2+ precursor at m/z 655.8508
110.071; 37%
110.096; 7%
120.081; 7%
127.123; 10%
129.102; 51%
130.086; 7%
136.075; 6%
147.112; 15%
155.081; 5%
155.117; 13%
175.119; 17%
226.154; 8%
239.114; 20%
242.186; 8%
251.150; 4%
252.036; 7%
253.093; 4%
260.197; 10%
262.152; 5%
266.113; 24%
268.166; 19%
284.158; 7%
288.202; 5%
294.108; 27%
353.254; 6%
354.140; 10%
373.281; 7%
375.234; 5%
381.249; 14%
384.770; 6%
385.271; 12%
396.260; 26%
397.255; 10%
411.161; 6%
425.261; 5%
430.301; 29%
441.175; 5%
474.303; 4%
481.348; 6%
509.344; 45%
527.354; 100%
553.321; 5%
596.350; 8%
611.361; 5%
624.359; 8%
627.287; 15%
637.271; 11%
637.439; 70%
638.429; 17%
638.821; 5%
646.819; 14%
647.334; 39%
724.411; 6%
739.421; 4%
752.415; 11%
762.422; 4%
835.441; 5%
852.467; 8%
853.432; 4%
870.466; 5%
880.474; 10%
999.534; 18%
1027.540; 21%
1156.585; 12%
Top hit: [Delta:H(2)C(2)]-KEFQQAQHLR
Probability: 80%
Other candidates: another sequence or form 20%
Observed mass: 1309.687 Da
Peak labels:
y1: 175.119
y2: 288.202
y3: 425.261
y4: 553.321
y5: 624.359
y6: 752.415
y7: 880.474
y8: 1027.540
y9: 1156.585
b1: 155.117
b2: 284.158
a1: 127.123
precursor-NH3^2: 647.334
immonium H: 110.071
immonium F: 120.081

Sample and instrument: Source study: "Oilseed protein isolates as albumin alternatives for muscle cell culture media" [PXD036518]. Conditions of this sample: organism: Brassica napus; material: rapeseed protein isolate; extract: alkaline extraction, acid precipitation, soluble at pH 7.2, ultrafiltration 3 kDa. Proteolytic enzyme: trypsin. These are HCD spectra acquired on Orbitrap Exploris 480.